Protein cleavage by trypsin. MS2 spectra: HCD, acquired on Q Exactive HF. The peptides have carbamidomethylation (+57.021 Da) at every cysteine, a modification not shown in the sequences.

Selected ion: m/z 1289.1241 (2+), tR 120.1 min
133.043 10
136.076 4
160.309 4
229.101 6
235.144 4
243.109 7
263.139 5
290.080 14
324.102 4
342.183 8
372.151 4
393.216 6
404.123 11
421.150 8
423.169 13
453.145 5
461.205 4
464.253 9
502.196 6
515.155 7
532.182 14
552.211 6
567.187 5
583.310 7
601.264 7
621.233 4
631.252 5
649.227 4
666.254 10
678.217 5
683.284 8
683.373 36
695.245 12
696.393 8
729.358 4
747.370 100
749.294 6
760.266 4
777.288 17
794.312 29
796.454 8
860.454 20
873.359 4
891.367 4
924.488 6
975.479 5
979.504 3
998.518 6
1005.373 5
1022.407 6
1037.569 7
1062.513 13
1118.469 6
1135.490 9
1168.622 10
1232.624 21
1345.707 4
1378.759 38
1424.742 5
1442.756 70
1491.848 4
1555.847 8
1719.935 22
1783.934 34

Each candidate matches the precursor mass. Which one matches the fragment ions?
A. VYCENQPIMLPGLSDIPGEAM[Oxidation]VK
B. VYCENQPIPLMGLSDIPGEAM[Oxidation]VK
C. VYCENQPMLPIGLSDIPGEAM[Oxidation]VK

Final answer: C, VYCENQPMLPIGLSDIPGEAM[Oxidation]VK.

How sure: 99%
Marked peaks: 133.043: imm C(cam), 136.076: imm Y, 229.101: internal PM, 235.144: a2, 243.109: internal NQ, 263.139: b2, 290.080: internal CE, 324.102: internal YC, 342.183: internal PML, 372.151: internal ENQ, 393.216: y3, 404.123: internal CEN, 423.169: b3, 453.145: internal YCE, 464.253: y4, 502.196: internal PGEAM[Oxidation], 532.182: internal CENQ, 552.211: b4, 567.187: internal YCEN, 583.310: internal PIGLSD, 601.264: internal PGEAM[Oxidation]V, 649.227: b5-17, 666.254: b5, 683.373: y7-64, 729.358: y7-18, 747.370: y7, 777.288: b6-17, 794.312: b6, 796.454: y8-64, 860.454: y8, 873.359: b7-18, 891.367: b7, 975.479: y9, 998.518: y10-64, 1005.373: b8-17, 1022.407: b8, 1062.513: y10, 1118.469: b9-17, 1135.490: b9, 1168.622: y12-64, 1232.624: y12, 1345.707: y13, 1378.759: y14-64, 1424.742: y14-18, 1442.756: y14, 1491.848: y15-64, 1555.847: y15, 1719.935: y17-64, 1783.934: y17